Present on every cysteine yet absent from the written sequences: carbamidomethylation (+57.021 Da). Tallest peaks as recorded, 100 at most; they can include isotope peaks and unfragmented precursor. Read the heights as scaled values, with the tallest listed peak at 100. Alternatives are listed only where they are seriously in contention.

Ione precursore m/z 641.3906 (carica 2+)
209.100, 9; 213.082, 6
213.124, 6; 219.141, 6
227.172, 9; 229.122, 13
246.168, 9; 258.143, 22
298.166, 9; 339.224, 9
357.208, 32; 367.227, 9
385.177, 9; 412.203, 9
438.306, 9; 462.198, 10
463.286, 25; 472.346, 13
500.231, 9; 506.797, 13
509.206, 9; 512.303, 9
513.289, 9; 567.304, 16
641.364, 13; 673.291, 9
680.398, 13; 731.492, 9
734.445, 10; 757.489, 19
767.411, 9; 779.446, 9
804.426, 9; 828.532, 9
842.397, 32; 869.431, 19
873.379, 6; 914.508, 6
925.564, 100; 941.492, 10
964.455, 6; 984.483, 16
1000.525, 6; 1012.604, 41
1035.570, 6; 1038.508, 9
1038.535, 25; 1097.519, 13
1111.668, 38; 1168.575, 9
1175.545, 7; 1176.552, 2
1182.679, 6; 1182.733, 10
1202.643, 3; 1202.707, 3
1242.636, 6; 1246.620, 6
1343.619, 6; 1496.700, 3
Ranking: {"VAVSPAGVELLVK": "secure"}
Chemical formula: C59H104N14O17
Mass error: -2.9 ppm
Bond coverage: 7 of 12
Precursor neutral mass: 1280.767 Da
Fragment matches:
  258.143 int(AVS)
  357.208 b4
  463.286 y9++
  472.346 y4
  506.797 y10++
  757.489 y7
  828.532 y8
  925.564 y9
  1012.604 y10
  1111.668 y11
  1182.733 y12

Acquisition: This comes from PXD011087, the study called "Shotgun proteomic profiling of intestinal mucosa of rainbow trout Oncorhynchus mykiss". The sample was prepared from Oncorhynchus mykiss. Sample conditions: material: posterior intestinal mucosa; treatment: Yersinia ruckeri biotype 2 (A7959-11) bath exposure; time: 3 days post exposure; extract: FASP tryptic digest. enzyme=trypsin. Recorded on TripleTOF 5600.